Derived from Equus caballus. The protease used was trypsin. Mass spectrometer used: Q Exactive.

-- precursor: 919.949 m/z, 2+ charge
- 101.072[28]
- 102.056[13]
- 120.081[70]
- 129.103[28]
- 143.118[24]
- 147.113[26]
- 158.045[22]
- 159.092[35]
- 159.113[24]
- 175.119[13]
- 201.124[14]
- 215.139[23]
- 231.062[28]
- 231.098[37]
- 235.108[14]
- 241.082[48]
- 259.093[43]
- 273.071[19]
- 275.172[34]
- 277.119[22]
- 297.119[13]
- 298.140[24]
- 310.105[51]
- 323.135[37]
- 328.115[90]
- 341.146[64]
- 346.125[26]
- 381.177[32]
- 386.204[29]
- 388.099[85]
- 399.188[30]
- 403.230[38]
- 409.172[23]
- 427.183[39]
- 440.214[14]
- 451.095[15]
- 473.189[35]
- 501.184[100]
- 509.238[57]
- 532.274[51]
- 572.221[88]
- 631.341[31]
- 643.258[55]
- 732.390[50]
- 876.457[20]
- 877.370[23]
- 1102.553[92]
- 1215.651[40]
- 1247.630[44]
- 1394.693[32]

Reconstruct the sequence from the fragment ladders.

The neutral mass is 1837.883 Da for the 2+ precursor at m/z 919.949.

Stepping through the y ions from the C-terminus, beginning from water plus a proton (19.018):
y1 147.113: +128.095 = K
y? 275.172: +128.059 = possibly Q, or A + G (order not shown)
y? 403.230: +128.058 = Q
y? 532.274: +129.044 = E
y? 631.341: +99.067 = V
y? 732.390: +101.049 = T
y? 1247.630: +515.240 = a stretch that the mass alone does not identify
y? 1394.693: +147.063 = F
Whole peptide (MH+) minus the last y ion: 444.20 = a stretch that the mass alone does not identify

The b series is read from the N-terminus and starts from a proton (1.007):
b2 259.093: +258.086 = tentatively E + E
b3 346.125: +87.032 = S

Joining the ladders at b 346.125 and y 1394.693: 99.08 = V

Reading, N- to C-terminus: [gap 258.086]SVF[gap 515.240]TVEQ[gap 128.059]K (unresolved stretches are given as masses).

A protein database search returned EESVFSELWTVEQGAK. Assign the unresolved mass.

EE weighs 258.085, for the gap of 258.086.
SELW weighs 515.238, for the gap of 515.240.
GA weighs 128.059, for the gap of 128.059.
Calculated mass 1837.873 Da; observed 1837.883 Da.

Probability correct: 0.99
Peak assignments: 101.072 (immonium Q), 102.056 (a1), 120.081 (immonium F), 129.103 (y1-H2O), 147.113 (y1), 159.092 (immonium W), 201.124 (y2-NH3), 231.098 (a2), 241.082 (b2-H2O), 259.093 (b2), 275.172 (y3), 328.115 (b3-H2O), 346.125 (b3), 386.204 (y4-NH3), 403.230 (y4), 427.183 (b4-H2O), 532.274 (y5), 631.341 (y6), 732.390 (y7), 1247.630 (y11), 1394.693 (y12)